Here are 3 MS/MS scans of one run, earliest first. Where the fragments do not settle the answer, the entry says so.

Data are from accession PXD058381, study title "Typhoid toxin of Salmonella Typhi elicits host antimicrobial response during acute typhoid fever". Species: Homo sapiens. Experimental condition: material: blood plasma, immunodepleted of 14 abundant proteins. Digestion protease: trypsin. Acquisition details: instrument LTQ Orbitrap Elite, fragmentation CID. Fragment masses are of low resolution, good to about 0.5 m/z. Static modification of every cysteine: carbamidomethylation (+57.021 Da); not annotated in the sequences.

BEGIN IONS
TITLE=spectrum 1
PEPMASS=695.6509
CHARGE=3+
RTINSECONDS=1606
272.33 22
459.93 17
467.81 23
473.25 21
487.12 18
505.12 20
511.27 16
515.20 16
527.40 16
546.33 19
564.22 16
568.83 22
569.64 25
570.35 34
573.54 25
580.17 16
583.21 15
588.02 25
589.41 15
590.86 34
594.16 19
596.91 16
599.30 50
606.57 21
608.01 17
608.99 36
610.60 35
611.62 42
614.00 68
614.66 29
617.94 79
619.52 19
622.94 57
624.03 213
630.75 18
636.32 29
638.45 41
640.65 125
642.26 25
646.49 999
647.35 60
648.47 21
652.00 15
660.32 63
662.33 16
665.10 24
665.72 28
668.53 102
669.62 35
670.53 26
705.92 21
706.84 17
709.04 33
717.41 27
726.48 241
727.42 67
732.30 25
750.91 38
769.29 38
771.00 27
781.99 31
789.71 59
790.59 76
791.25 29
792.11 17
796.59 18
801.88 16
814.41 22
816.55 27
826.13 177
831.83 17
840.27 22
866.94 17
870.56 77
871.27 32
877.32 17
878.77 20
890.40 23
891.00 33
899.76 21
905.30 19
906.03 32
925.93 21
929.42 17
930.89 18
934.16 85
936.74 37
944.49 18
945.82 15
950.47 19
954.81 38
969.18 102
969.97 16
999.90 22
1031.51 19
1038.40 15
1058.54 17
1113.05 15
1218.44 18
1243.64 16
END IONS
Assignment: CGSEAQPRQEATTVSCFR isolated at M+1
Confidence: confident, 99%
Also possible: -
Explained peaks:
y5 668.53
y5 13C 669.62
b13^2 709.04
y12^2 726.48
y13^2 790.59
y14^2 826.13
y7 870.56
y16^2 934.16

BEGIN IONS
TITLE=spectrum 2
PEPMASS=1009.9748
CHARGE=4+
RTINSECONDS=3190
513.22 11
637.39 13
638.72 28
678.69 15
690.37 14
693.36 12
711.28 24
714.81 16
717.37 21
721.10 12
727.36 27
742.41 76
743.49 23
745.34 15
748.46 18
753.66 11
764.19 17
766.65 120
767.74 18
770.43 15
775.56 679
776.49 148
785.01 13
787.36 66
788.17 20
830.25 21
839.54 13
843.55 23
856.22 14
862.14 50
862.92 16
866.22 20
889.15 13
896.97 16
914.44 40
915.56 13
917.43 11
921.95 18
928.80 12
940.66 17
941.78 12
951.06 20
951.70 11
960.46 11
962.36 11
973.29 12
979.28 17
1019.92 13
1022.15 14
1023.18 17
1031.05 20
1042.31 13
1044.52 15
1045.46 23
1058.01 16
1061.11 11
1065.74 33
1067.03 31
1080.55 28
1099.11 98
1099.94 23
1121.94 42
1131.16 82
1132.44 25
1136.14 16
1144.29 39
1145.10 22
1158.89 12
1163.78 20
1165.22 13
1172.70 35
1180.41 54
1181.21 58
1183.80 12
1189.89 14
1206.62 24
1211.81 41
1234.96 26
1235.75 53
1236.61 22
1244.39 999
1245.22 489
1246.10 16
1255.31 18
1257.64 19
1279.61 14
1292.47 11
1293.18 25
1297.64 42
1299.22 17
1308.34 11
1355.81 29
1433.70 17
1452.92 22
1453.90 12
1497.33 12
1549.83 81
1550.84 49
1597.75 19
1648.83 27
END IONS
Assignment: SLPMDHPDSSQHGPPFEGQSQVQPPPSQEATPLQQEK isolated at M+1
Confidence: unlikely, 25%
Also possible: SLPMDHPDSSQHGPPFEGQ(deam)SQVQPPPSQEATPLQQEK, unlikely, 20%; SLPMDHPDSSQHGPPFEGQSQ(deam)VQPPPSQEATPLQQEK, unlikely, 20%; SLPMDHPDSSQ(deam)HGPPFEGQSQVQPPPSQEATPLQQEK, unlikely, 15%
Explained peaks for the first candidate:
y6 742.41
y6 13C 743.49
y14-18^2 766.65
y14^2 775.56
y7 843.55
y8 914.44
y8 13C 915.56
b31^3 1099.11
b23^2 1244.39
y12 1355.81
y14 1549.83
y14 13C 1550.84

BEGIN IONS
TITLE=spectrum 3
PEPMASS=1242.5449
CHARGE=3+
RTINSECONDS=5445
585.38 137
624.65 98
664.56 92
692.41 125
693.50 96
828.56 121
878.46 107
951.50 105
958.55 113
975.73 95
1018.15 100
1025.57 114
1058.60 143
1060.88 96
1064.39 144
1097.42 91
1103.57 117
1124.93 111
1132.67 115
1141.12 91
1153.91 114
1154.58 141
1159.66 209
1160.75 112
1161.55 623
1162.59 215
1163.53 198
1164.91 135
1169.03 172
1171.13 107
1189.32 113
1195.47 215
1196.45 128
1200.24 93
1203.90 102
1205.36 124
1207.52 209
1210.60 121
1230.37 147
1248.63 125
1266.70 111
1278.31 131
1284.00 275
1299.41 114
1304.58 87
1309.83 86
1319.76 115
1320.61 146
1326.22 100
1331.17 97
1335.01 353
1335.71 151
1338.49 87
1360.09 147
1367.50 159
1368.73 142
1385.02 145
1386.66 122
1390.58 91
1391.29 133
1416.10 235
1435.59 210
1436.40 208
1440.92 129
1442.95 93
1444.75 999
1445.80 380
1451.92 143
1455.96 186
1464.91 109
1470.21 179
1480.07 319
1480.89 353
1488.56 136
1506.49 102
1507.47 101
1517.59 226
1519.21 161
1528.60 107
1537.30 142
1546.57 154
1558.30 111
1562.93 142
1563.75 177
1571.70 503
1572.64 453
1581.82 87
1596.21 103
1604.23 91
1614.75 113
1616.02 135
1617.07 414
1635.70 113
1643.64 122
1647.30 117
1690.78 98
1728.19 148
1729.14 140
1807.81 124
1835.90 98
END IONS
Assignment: unidentified